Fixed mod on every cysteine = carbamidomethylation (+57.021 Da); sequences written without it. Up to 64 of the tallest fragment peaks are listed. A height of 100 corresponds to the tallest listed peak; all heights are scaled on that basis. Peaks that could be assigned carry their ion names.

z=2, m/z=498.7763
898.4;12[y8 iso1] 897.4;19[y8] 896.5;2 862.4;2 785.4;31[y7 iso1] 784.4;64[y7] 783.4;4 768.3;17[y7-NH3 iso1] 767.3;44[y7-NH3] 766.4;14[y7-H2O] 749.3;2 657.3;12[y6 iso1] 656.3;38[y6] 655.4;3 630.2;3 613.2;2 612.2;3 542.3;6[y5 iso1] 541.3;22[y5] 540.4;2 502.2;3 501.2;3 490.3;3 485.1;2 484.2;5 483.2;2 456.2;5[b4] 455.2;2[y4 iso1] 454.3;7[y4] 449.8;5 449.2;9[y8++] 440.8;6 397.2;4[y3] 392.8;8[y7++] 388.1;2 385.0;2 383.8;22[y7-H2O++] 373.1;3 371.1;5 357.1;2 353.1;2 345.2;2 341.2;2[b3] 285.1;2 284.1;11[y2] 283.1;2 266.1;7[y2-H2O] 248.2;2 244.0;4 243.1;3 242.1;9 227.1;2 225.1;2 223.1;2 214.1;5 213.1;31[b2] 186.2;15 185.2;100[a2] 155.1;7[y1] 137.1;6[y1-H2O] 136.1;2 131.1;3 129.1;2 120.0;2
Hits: {"VLQDSGLEK[+8.0142]": 0.99}
Calculated monoisotopic mass: 995.5379 Da
Precursor mass error: +0.2 ppm
Explained intensity: 80%
Cleavages seen: 8 of 8
From protein: Endoplasmic reticulum chaperone BiP (KAR2, P16474)
Taxon: Saccharomyces cerevisiae

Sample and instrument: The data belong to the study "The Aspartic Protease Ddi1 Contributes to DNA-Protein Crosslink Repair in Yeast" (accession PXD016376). The sample comes from Saccharomyces cerevisiae. Recorded for this sample: material: chromatin fraction. Proteins were subjected to digestion with trypsin. The mass spectrometer used was Orbitrap Fusion, with HCD as the fragmentation method. The fragment scans are low resolution (about ±0.5 m/z).